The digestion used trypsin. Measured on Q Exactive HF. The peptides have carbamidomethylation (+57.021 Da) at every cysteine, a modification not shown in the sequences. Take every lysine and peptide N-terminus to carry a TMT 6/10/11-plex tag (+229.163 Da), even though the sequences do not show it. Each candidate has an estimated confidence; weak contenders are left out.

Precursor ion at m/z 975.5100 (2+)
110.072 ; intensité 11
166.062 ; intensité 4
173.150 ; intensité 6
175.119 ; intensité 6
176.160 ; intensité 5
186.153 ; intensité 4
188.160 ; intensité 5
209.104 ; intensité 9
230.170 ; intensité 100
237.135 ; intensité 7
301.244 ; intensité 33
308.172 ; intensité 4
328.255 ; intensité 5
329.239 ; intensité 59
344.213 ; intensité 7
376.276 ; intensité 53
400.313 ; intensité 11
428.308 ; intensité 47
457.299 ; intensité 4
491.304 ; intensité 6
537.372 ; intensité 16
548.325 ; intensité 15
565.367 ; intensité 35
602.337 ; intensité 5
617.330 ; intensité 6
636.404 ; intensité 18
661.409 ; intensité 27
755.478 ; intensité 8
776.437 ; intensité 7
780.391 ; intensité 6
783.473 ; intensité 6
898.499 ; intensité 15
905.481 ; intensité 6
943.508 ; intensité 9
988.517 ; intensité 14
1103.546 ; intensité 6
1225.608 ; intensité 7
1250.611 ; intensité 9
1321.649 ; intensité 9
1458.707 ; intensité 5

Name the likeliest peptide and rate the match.
VVHAFDM[Oxidation]EDLGDK (99%)

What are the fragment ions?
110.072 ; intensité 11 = Imm-H
166.062 ; intensité 4 = unassigned
173.150 ; intensité 6 = unassigned
175.119 ; intensité 6 = unassigned
176.160 ; intensité 5 = unassigned
186.153 ; intensité 4 = unassigned
188.160 ; intensité 5 = unassigned
209.104 ; intensité 9 = internal-HA
230.170 ; intensité 100 = tag ion
237.135 ; intensité 7 = internal-VH
301.244 ; intensité 33 = a_1
308.172 ; intensité 4 = internal-VHA
328.255 ; intensité 5 = unassigned
329.239 ; intensité 59 = b_1
344.213 ; intensité 7 = unassigned
376.276 ; intensité 53 = y_1
400.313 ; intensité 11 = a_2
428.308 ; intensité 47 = b_2
457.299 ; intensité 4 = unassigned
491.304 ; intensité 6 = y_2
537.372 ; intensité 16 = a_3
548.325 ; intensité 15 = y_3
565.367 ; intensité 35 = b_3
602.337 ; intensité 5 = unassigned
617.330 ; intensité 6 = unassigned
636.404 ; intensité 18 = b_4
661.409 ; intensité 27 = y_4
755.478 ; intensité 8 = a_5
776.437 ; intensité 7 = y_5
780.391 ; intensité 6 = unassigned
783.473 ; intensité 6 = b_5
898.499 ; intensité 15 = b_6
905.481 ; intensité 6 = y_6
943.508 ; intensité 9 = parent-CH4SO++
988.517 ; intensité 14 = y_7-CH4SO
1103.546 ; intensité 6 = y_8-CH4SO
1225.608 ; intensité 7 = b_9-CH4SO
1250.611 ; intensité 9 = y_9-CH4SO
1321.649 ; intensité 9 = y_10-CH4SO
1458.707 ; intensité 5 = y_11-CH4SO

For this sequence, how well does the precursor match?
The theoretical value, m/z 975.5058, yields a relative error of +4.3 ppm.